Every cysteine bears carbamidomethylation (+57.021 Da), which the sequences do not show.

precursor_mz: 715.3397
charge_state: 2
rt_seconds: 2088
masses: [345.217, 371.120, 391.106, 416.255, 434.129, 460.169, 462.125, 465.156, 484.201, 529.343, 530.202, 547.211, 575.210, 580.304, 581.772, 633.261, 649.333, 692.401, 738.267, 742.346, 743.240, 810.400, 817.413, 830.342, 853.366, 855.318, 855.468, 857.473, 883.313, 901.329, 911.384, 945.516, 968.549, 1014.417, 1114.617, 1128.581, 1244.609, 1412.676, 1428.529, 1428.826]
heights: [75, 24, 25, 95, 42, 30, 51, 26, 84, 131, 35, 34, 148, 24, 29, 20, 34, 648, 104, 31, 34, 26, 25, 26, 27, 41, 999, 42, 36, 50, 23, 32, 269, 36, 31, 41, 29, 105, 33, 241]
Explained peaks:
345.217 y3+
416.255 y4+
434.129 a4+
462.125 b4+
529.343 y5+
547.211 a5+
575.210 b5+
692.401 y6+
738.267 b6+
855.468 y7+
883.313 b7-H2O+
901.329 b7+
968.549 y8+
1014.417 b8+
1128.581 y9+
Rank 1: ADDCLYYLAGLR [0.99]
PTMs: only the fixed ones
Explained intensity: 72%
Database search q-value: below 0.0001
Source protein: Squalene synthase (PDIGIT_LOCUS9135, A0A9W4UHH5)
Protein positions: 280-291
Precursor neutral mass: 1428.665 Da
Residues whose order the peaks leave open: A1-D3, G10-R12

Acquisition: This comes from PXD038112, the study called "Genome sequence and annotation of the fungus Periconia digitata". This one is from Periconia digitata. Sample conditions: strain: Y3 (CNCM I-4278); material: mycelium. Proteolytic enzyme: trypsin. The data come from timsTOF Pro.